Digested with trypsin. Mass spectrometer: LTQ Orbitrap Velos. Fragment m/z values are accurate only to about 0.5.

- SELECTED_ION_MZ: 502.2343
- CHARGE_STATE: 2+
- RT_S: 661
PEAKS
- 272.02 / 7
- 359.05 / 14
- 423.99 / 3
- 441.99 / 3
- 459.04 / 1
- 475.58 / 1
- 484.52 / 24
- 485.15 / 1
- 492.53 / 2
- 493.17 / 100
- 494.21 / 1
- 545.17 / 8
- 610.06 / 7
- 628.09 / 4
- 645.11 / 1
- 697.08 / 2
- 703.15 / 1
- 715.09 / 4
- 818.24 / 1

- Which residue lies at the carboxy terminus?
  The residue is arginine (R).

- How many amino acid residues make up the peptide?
  9 residues in total.

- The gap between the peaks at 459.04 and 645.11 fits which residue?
  The spacing of 186.07 matches tryptophan (W), whose residue mass is 186.08.

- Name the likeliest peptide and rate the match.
  QGDGTWSPR
Confidence: high, 99%

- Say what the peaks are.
  272.02 [y2], 359.05 [y3], 441.99 [b5-NH3], 459.04 [b5], 493.17 [prec-H2O++], 545.17 [y4], 628.09 [b6-NH3], 645.11 [b6], 715.09 [b7-NH3]